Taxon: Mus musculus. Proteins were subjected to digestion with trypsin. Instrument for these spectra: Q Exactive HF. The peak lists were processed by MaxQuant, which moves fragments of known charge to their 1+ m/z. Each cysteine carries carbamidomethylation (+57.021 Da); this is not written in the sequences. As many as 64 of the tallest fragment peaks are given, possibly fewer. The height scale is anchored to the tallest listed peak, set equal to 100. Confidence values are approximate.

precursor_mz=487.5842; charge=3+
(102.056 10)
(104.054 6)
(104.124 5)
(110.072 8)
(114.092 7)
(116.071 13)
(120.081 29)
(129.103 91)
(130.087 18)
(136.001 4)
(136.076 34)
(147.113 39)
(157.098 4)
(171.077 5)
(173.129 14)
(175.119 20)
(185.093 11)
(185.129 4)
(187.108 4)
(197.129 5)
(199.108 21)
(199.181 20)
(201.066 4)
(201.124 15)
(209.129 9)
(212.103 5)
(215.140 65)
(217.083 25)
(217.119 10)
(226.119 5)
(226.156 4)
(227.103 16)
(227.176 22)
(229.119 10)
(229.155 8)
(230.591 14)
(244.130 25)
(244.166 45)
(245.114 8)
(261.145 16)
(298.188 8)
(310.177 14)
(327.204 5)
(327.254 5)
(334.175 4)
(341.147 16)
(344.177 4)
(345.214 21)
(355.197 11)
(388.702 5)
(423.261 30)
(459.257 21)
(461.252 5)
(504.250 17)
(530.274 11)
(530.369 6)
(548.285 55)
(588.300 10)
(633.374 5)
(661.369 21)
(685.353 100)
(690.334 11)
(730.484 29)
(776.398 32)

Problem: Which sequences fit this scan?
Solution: [+42.0106]-VRYSLDPENPTK (0.95)

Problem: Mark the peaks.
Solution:
y1: 147.113
y3: 345.214
y4: 459.257
y5: 588.300
y6: 685.353
b2: 298.188
b3: 461.252
b4: 548.285
b5: 661.369
b6: 776.398
b6++: 388.702
y1-H2O: 129.103
y1-NH3: 130.087
y2-NH3++: 116.071
y3-H2O: 327.204
y6-H2O++: 334.175
b4-H2O: 530.274
a1: 114.092
a5: 633.374
internal PEN: 341.147
imm(E): 102.056
imm(Y): 136.076

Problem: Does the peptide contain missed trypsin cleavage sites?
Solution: 1, namely after R2.

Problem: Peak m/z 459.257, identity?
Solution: The ion at m/z 459.257 is y4, corresponding to the last 4 residues (NPTK), charge 1+.

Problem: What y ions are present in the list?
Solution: y1, y3, y4, y5 and y6.

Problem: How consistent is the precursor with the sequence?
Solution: The deviation from the calculated m/z of 487.5842 is 0.0 ppm.